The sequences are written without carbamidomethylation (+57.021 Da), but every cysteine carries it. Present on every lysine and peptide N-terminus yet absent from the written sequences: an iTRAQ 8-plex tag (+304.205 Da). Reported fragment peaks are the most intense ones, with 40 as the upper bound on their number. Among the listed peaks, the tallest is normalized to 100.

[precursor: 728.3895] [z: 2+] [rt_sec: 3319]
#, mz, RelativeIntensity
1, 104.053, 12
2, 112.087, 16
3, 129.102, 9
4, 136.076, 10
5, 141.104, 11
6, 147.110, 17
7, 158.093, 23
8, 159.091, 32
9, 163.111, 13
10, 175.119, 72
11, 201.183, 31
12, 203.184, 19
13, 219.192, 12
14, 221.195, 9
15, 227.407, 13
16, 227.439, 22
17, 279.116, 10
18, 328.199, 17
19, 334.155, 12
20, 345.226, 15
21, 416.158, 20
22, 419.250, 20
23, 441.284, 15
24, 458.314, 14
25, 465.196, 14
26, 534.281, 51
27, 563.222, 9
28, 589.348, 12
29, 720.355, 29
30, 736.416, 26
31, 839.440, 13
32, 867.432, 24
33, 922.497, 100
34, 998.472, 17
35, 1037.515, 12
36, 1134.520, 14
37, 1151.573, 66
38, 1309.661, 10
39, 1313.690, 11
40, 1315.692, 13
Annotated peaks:
m/z 175.119: y1 +R
m/z 345.226: y3 +GL
m/z 458.314: y4 +L
m/z 589.348: y5 +M
m/z 736.416: y6 +F
m/z 922.497: y7 +W
m/z 1037.515: y8 +D
m/z 419.250: b1 +N
m/z 534.281: b2 +D
m/z 720.355: b3 +W
m/z 867.432: b4 +F
m/z 998.472: b5 +M
m/z 158.093: y1-NH3
m/z 328.199: y3-NH3
m/z 441.284: y4-NH3
m/z 839.440: a4
m/z 279.116: FM internal
m/z 334.155: WF internal
m/z 465.196: WFM internal
m/z 104.053: imm. M
m/z 112.087: imm. R-NH3
m/z 159.091: imm. W
Peptide call: NDWFMLGLR [0.99]
Monoisotopic mass: 1454.7647 Da
Explained intensity: 64%
Precursor neutral mass: 1454.764 Da

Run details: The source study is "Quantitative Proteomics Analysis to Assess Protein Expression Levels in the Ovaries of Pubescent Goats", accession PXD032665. The sample was obtained from Capra hircus. The proteins were cleaved with trypsin. Instrument used: Q Exactive HF.